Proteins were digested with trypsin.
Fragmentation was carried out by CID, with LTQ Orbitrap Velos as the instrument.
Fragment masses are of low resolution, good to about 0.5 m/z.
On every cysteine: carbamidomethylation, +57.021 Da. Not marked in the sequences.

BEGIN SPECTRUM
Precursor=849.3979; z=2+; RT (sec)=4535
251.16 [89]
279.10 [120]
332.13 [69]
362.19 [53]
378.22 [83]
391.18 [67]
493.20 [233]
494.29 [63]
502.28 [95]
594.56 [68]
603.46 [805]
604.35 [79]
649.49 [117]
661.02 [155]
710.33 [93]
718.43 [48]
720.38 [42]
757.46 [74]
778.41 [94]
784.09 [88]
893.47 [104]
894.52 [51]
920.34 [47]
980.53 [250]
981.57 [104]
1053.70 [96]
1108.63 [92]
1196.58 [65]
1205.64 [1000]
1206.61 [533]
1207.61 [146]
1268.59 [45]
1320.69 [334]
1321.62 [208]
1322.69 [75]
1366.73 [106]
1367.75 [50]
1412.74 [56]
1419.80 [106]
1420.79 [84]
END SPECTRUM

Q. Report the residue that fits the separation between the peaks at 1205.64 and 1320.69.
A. With a residue mass of 115.03, aspartate (D) matches the gap of 115.05.

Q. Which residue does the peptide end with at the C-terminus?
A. K = lysine.

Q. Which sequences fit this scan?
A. MFVDPQSDEFGINAK
Assignment confidence: 99%
Runners-up: none in contention

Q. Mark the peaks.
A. y11 = 1205.64; y11²⁺ = 603.46; y11 iso1 = 1206.61; y12 = 1320.69; y9 = 980.53; b4 = 493.20; y12 iso1 = 1321.62; y12²⁺ = 661.02; b2 = 279.10; y6 = 649.49; y13 = 1419.80; b12 = 1366.73; y8 = 893.47; y9 iso1 = 981.57; y5 = 502.28; y7 = 778.41; y13²⁺ = 710.33; y10 = 1108.63; a2 = 251.16; y14²⁺ = 784.09; y13 iso1 = 1420.79; b3 = 378.22; y3 = 332.13; y11-H2O²⁺ = 594.56; b10 = 1196.58; b4 iso1 = 494.29; y8 iso1 = 894.52; b12 iso1 = 1367.75; b6 = 718.43; b8 = 920.34

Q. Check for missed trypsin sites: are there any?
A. None were missed.

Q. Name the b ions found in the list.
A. b2, b3, b4, b6, b8, b10 and b12.

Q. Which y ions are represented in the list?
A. y3, y5, y6, y7, y8, y9, y10, y11, y12, y13 and y14.